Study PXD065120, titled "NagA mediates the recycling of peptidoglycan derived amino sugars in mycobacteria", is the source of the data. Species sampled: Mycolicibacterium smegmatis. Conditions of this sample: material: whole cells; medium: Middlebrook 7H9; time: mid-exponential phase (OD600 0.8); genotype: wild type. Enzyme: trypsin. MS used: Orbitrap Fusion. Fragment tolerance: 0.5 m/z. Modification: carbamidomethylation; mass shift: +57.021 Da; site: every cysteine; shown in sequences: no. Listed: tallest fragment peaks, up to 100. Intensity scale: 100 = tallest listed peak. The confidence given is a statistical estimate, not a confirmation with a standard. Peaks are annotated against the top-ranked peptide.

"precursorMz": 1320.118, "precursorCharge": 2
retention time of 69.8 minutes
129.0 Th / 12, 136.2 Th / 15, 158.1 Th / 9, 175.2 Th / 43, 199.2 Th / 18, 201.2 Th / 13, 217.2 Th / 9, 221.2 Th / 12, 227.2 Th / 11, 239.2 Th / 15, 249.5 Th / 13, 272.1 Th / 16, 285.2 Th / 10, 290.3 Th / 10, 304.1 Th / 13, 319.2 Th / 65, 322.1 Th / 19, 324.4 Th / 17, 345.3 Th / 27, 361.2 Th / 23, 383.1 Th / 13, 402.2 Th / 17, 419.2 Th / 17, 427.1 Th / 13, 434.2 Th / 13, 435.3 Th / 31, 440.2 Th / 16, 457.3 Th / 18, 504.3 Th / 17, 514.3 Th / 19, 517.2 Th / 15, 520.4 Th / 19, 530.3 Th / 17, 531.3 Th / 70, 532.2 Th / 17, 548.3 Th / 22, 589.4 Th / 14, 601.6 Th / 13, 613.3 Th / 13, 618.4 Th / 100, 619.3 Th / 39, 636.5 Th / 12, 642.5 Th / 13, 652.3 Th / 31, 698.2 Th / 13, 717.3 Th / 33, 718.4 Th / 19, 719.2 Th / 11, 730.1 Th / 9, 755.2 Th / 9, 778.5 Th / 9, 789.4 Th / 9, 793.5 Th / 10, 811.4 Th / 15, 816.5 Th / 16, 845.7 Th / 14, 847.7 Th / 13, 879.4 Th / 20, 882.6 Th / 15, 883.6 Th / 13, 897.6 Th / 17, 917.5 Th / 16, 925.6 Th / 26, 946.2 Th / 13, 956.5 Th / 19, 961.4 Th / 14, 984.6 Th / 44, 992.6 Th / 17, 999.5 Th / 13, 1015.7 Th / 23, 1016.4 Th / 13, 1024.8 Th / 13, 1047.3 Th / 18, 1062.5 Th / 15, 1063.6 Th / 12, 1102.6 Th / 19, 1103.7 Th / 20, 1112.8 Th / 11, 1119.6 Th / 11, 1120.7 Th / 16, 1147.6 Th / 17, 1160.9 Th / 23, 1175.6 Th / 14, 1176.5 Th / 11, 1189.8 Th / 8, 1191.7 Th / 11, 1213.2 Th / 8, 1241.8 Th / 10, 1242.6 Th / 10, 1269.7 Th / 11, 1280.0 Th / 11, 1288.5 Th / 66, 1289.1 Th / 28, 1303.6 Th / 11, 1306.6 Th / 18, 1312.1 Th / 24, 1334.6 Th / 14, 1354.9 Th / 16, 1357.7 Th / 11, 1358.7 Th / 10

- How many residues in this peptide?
  It has 24 residues.

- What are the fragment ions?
  175.2 is y(1) +R | 319.2 is y(3) +SG | 434.2 is y(4) +D | 531.3 is y(5) +P | 618.4 is y(6) +S | 717.3 is y(7) +V | 816.5 is y(8) +V | 1062.5 is y(10) +M[+15.9949]V | 1306.6 is y(12) +ED | 961.4 is y(17)++ | 227.2 is b(2) +LL | 548.3 is b(5) +TGY | 718.4 is b(7) +IG | 984.6 is b(9) +EH | 1147.6 is b(10) +Y | 158.1 is y(1)-NH3 | 530.3 is b(5)-H2O | 199.2 is a(2) | 520.4 is a(5) | 956.5 is a(9) | 1119.6 is a(10) | 136.2 is immonium Y | 532.2 is y(5) M+1 | 619.3 is y(6) M+1 | 1063.6 is y(10) M+1

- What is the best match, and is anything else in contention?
  LLTGYIGEHYADEDM[+15.9949]VVVSPDSGR [near certain]

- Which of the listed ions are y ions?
  y1, y3, y4, y5, y6, y7, y8, y10, y12 and y17.